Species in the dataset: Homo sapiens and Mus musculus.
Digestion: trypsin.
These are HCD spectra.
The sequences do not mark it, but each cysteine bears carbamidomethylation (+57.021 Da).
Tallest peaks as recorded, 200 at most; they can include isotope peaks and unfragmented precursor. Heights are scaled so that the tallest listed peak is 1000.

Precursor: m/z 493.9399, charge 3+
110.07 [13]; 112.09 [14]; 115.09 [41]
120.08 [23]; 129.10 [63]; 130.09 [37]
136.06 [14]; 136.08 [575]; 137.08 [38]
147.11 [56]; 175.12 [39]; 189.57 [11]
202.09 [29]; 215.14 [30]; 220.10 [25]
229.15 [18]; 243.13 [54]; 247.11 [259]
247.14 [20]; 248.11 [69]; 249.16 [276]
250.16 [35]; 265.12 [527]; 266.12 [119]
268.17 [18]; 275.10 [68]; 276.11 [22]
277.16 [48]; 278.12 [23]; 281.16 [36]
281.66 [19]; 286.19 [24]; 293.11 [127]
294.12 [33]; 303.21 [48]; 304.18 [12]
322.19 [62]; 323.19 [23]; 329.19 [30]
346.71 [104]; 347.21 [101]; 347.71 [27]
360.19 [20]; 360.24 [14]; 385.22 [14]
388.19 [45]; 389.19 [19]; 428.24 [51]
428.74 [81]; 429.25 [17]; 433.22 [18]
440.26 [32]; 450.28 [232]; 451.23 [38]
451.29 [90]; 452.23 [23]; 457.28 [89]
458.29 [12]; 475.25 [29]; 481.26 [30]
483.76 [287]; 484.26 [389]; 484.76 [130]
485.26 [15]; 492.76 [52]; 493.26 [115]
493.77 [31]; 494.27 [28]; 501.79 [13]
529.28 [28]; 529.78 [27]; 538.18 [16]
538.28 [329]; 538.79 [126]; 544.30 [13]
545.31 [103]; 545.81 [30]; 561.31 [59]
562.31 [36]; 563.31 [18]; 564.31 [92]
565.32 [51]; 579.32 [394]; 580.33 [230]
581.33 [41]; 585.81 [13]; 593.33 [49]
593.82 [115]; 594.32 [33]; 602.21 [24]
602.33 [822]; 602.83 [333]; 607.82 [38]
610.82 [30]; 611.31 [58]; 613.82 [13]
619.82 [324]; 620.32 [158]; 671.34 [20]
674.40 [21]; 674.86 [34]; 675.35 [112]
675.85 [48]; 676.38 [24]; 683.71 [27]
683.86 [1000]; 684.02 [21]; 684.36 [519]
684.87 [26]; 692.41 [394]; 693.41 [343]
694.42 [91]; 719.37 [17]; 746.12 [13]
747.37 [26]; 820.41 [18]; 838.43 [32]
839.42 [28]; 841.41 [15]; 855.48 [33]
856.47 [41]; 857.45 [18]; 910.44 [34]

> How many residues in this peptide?
Number of residues: 12.

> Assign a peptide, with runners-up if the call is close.
IYNSFRELPGRK (99%)

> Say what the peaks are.
147.11 is y1; 303.21 is y2; 360.24 is y3; 457.28 is y4; 229.15 is y4 2+; 501.79 is y8 2+; 545.31 is y9 2+; 602.33 is y10 2+; 683.86 is y11 2+; 277.16 is b2; 910.44 is b7; 129.10 is y1-H2O; 130.09 is y1-NH3; 286.19 is y2-NH3; 440.26 is y4-NH3; 593.33 is y10-H2O 2+; 593.82 is y10-NH3 2+; 674.86 is y11-H2O 2+; 675.35 is y11-NH3 2+; 249.16 is a2; 215.14 is EL-CO internal; 243.13 is EL internal; 268.17 is LPG internal; 304.18 is FR internal; 433.22 is FRE internal; 112.09 is immonium R-NH3; 120.08 is immonium F; 136.08 is immonium Y; 137.08 is immonium Y 13C; 250.16 is a2 13C; 458.29 is y4 13C; 594.32 is y10-NH3 2+ 13C; 602.83 is y10 2+ 13C; 675.85 is y11-NH3 2+ 13C; 684.36 is y11 2+ 13C; 684.87 is y11 2+ 13C2
Apparently also in the isolation window: EYLEFRK/2 at m/z 492.76, with 293.11 is b2; 450.28 is y3; 579.32 is y4; 692.41 is y5; 855.48 is y6